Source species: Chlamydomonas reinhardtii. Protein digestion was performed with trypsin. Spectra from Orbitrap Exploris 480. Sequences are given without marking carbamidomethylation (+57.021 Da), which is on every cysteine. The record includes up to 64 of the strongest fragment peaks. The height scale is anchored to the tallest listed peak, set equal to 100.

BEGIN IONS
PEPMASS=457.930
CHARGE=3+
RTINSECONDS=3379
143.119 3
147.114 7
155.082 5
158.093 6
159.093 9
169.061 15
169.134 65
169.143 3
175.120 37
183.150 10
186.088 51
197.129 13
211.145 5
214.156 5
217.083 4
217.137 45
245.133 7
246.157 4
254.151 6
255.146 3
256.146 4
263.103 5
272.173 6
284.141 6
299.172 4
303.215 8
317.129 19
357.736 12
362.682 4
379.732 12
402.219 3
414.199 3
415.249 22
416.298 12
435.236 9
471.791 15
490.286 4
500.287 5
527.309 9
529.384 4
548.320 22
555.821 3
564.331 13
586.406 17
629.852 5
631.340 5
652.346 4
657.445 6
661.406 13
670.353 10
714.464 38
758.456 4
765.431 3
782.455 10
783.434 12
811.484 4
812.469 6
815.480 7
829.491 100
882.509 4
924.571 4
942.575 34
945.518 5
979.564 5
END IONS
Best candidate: IMGQIN[Deamidated]GAGLIKR
Confidence: 99%
Modifications: deamidation on N6; Calculated mass: 1370.7704 Da; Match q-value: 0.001; Source protein: Long-chain-fatty-acid--CoA ligase (CHLRE_13g566650v5, A0A2K3CZB0); Neutral mass: 1370.768 Da; Residues the ladder does not order: G3-Q4
Assigned peaks: 175.120 y1, 303.215 y2, 416.298 y3, 529.384 y4, 586.406 y5, 657.445 y6, 714.464 y7, 357.736 y7(2+), 829.491 y8, 415.249 y8(2+), 942.575 y9, 471.791 y9(2+), 564.331 y11(2+), 629.852 y12(2+), 245.133 b2, 158.093 y1-NH3, 812.469 y8-NH3, 527.309 y10-NH3(2+), 555.821 y11-NH3(2+), 284.141 b3-H2O, 217.137 a2, 186.088 GQ internal, 299.172 GQI internal, 317.129 MGQ internal, 414.199 GQIN[Deamidated] internal